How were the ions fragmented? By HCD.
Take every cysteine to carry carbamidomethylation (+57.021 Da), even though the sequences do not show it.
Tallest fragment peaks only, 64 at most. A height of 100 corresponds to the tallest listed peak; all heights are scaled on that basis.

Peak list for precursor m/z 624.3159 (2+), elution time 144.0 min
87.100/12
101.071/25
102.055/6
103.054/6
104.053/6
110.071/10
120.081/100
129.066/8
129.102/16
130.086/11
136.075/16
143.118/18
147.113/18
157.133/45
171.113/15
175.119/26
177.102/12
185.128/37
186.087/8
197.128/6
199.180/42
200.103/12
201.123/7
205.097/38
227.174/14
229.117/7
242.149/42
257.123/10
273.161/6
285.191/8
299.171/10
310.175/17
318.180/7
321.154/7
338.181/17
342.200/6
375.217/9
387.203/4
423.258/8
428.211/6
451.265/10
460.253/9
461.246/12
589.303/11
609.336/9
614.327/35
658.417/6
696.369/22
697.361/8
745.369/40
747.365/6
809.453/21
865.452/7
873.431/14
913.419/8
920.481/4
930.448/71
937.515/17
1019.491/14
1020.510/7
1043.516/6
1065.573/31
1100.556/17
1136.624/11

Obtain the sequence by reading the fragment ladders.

For the precursor at m/z 624.3159 in charge state 2+, the neutral mass is 1246.617 Da.

y ladder from the C-terminus, baseline water + proton = 19.018:
y1 175.119: +156.101 = R
y2 338.181: +163.062 = Y
y3 451.265: +113.084 = L/I
y4 614.327: +163.062 = Y
y5 745.369: +131.042 = M
y6 873.431: +128.062 = Q
y7 930.448: +57.017 = G
y9 1100.556: +170.108 = a gap that may be A + V, or G + L/I (this step gives no order)
MH+ - last y ion: 147.07 = F

Starting from a proton (1.007), the b series reads from the N-terminus:
b2 205.097: +204.090 = a gap that may be F + G (this step gives no order)
b3 318.180: +113.083 = L/I

Joining the ladders at b 205.097 and y 1100.556: 57.02 = G

The matched sequence, FGLGQMYIYR, has a theoretical mass of 1246.617 Da. The masses do not tell L from I, so that choice is not read from the ladders.

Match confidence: 0.99
Fragment assignments: Q immonium at 101.071, M immonium at 104.053, F immonium at 120.081, Y immonium at 136.075, int(GL-CO) at 143.118, int(GL) at 171.113, y1 at 175.119, a2 at 177.102, int(GQ) at 186.087, b2 at 205.097, int(LGQ) at 299.171, b3 at 318.180, y2-NH3 at 321.154, y2 at 338.181, y3 at 451.265, y4 at 614.327, y5 at 745.369, y6 at 873.431, y7-NH3 at 913.419, y7 at 930.448, y9 at 1100.556